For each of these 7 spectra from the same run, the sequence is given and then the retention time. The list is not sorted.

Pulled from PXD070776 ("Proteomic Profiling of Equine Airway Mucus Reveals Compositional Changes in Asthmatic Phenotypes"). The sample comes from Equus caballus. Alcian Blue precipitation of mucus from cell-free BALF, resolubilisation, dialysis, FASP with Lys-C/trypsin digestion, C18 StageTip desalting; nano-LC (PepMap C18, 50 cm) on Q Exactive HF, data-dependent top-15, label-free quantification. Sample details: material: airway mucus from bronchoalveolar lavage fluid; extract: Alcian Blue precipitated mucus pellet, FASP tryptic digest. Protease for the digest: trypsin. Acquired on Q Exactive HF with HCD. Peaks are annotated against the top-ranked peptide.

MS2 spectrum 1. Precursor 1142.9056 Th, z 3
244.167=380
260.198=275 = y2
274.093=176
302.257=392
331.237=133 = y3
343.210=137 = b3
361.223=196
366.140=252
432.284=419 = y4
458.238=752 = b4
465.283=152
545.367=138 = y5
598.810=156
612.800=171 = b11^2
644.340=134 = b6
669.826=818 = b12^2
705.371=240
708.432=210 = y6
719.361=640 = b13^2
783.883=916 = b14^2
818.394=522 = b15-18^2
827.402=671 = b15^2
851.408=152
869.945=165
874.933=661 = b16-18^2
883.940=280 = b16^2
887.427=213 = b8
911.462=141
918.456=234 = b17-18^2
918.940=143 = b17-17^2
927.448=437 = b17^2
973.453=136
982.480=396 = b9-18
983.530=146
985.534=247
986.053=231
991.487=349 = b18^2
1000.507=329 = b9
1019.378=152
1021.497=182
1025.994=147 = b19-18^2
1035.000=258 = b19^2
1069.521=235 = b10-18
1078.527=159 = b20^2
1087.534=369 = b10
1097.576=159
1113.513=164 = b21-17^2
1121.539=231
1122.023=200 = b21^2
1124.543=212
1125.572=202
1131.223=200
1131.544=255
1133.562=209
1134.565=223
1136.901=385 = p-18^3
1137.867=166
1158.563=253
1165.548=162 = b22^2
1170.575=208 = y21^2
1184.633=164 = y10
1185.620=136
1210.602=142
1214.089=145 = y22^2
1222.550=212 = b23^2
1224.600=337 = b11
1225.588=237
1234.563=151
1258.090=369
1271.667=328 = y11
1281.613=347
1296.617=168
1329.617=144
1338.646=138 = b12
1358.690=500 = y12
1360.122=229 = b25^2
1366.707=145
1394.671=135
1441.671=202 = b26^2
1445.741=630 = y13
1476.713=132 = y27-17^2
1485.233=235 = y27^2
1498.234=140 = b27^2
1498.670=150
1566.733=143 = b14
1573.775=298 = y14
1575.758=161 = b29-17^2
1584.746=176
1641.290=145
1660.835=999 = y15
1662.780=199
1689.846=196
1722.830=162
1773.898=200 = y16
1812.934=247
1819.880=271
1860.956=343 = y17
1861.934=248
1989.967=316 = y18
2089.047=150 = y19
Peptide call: SVRN(+0.98)SVNELSHNVESISQSSSSNFQYITALK
Estimated probability: 98%
Recorded at 36.3 min

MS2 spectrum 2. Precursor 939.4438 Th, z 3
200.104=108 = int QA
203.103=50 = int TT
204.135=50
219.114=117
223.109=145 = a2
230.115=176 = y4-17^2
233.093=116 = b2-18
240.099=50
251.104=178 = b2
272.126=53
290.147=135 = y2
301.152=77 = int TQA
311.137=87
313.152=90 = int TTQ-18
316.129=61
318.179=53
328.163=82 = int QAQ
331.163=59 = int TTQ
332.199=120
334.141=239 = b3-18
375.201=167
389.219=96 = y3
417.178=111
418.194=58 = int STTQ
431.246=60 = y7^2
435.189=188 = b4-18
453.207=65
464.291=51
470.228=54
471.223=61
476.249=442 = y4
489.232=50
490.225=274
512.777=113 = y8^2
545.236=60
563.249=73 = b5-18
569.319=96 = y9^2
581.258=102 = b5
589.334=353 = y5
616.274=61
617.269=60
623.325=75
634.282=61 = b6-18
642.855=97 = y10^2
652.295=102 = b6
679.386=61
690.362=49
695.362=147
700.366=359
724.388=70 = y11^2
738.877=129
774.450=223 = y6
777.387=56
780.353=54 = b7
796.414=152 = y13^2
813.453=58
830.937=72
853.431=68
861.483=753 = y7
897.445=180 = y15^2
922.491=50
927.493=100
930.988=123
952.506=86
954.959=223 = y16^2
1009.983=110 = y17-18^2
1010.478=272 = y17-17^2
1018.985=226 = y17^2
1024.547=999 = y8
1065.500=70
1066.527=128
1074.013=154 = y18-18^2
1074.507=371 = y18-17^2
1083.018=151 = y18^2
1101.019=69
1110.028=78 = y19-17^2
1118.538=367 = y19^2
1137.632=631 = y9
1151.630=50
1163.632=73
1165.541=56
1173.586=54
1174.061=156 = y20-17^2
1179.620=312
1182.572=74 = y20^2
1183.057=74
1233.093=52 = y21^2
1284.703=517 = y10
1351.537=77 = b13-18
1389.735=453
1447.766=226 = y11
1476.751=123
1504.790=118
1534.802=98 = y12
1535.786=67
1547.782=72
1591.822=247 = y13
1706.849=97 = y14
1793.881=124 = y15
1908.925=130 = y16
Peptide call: YSTTQAQQDSDGSYFLYSK(+57.02)LSVDR
Estimated probability: 90%
Recorded at 31.9 min

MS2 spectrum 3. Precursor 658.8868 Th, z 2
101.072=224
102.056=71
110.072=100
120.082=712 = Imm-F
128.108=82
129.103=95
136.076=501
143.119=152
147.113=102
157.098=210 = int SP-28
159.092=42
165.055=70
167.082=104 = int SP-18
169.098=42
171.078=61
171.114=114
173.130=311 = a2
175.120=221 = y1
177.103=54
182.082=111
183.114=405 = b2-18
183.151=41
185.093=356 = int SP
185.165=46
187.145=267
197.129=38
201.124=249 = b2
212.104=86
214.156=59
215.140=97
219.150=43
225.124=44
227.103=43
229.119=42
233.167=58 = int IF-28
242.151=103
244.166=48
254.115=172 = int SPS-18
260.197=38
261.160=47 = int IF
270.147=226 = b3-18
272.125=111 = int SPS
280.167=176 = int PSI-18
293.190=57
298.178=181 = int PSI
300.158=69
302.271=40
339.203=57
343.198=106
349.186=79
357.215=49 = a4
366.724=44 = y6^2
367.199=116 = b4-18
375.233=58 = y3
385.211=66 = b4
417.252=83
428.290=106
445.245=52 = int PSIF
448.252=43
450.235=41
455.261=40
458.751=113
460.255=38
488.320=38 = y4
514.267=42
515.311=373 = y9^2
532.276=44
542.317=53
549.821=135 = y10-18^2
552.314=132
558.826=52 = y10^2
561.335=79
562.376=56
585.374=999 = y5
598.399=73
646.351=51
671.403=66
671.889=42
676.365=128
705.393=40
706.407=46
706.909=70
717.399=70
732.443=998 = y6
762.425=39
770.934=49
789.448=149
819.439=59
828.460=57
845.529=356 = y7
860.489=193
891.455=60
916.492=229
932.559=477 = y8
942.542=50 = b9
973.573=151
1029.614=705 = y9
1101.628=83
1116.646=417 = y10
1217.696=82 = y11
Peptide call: VTSPSIFPLSLR
Estimated probability: 99%
Recorded at 39.4 min

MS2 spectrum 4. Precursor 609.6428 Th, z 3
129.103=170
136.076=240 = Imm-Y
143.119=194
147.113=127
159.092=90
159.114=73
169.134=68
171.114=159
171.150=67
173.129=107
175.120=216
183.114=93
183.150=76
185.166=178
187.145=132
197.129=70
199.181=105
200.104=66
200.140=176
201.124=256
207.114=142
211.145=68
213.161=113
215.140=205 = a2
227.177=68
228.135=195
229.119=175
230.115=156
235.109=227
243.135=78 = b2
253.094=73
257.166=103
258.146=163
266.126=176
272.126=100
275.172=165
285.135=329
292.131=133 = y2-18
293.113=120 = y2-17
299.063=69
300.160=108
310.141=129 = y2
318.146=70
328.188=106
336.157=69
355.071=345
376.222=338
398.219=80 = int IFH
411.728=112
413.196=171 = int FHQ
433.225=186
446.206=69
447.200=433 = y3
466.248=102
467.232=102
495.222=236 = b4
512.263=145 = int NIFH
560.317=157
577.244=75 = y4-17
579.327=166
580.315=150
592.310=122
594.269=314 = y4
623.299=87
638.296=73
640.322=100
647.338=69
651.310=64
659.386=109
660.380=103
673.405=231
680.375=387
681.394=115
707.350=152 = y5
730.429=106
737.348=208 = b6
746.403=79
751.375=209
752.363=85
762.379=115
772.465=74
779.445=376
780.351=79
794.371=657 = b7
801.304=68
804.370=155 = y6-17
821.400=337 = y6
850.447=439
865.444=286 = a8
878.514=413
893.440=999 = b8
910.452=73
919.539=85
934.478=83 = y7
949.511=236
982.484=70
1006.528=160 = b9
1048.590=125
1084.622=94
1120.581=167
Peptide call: LEDHLEGVINIFHQY
Estimated probability: 99%
Recorded at 39.7 min

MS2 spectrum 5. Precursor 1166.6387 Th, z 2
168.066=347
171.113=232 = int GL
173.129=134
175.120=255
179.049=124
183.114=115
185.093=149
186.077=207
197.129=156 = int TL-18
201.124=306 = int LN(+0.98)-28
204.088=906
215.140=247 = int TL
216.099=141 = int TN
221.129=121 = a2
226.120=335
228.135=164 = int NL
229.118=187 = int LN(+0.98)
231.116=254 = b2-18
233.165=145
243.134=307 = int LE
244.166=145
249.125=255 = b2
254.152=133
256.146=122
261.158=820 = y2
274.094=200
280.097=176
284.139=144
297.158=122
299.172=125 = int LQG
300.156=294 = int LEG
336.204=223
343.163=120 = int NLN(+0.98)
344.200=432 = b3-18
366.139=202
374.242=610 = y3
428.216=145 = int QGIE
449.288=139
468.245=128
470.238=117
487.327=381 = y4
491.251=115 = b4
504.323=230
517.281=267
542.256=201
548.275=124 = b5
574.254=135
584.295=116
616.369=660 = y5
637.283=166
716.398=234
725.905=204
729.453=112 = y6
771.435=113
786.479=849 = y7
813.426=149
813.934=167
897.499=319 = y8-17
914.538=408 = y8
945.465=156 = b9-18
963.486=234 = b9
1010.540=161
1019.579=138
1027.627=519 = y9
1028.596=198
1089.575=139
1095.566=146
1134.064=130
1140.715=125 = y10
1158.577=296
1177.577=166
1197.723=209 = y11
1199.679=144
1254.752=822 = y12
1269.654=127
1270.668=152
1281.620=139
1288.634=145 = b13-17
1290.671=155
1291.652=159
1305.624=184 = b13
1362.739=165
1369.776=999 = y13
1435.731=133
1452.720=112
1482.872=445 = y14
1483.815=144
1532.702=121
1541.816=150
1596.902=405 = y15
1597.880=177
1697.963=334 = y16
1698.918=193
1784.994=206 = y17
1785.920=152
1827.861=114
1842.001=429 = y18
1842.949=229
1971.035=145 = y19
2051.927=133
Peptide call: FTLEGSTNLN(+0.98)GGLLQGIEILNK
Estimated probability: 90%
Recorded at 46.0 min

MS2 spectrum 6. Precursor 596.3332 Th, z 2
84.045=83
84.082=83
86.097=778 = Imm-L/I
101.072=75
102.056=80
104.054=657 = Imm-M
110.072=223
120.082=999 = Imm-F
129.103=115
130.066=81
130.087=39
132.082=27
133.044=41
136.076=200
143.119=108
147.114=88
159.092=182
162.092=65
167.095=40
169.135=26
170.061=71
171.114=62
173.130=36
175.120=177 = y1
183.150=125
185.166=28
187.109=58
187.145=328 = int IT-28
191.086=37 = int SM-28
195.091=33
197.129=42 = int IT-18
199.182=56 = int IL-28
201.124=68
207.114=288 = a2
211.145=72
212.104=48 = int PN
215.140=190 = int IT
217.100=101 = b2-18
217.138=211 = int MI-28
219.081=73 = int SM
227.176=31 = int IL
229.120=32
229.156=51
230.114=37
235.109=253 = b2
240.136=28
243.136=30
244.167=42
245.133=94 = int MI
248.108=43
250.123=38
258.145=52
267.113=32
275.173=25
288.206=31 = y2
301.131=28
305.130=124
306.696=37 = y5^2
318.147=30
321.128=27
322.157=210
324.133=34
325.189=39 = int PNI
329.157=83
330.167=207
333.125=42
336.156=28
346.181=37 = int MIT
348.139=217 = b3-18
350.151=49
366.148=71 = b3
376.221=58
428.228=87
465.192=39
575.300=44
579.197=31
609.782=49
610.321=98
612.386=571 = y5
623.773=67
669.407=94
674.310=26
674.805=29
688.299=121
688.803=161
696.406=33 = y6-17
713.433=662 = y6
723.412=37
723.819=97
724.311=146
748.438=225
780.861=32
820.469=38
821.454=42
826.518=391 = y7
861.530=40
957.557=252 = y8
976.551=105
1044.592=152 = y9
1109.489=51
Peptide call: FSMITPNILR
Estimated probability: 99%
Recorded at 37.1 min

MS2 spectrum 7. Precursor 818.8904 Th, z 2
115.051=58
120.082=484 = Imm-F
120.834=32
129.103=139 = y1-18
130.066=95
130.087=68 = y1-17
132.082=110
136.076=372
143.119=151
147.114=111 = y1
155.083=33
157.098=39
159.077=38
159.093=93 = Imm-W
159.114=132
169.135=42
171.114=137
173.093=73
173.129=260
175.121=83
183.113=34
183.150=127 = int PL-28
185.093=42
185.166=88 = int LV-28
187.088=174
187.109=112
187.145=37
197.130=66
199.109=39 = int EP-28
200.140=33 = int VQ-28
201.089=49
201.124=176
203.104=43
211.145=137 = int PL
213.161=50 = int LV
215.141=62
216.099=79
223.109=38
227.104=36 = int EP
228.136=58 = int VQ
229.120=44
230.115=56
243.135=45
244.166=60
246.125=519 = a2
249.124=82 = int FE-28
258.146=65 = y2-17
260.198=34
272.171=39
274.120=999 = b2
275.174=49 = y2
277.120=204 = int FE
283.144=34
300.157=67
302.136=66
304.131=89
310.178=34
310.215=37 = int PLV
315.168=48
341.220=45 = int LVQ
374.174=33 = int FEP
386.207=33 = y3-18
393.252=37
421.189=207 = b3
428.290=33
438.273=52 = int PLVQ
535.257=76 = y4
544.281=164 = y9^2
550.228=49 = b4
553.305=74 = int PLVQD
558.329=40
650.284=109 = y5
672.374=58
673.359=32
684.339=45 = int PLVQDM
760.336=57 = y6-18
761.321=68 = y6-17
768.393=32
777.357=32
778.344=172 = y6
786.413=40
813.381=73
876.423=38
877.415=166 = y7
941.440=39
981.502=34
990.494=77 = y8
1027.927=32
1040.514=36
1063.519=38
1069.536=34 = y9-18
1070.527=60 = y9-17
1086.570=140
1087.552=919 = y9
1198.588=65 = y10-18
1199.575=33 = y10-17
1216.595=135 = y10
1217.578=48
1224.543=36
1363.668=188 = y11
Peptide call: SWFEPLVQDMQ(+0.98)QK
Estimated probability: 95%
Recorded at 41.0 min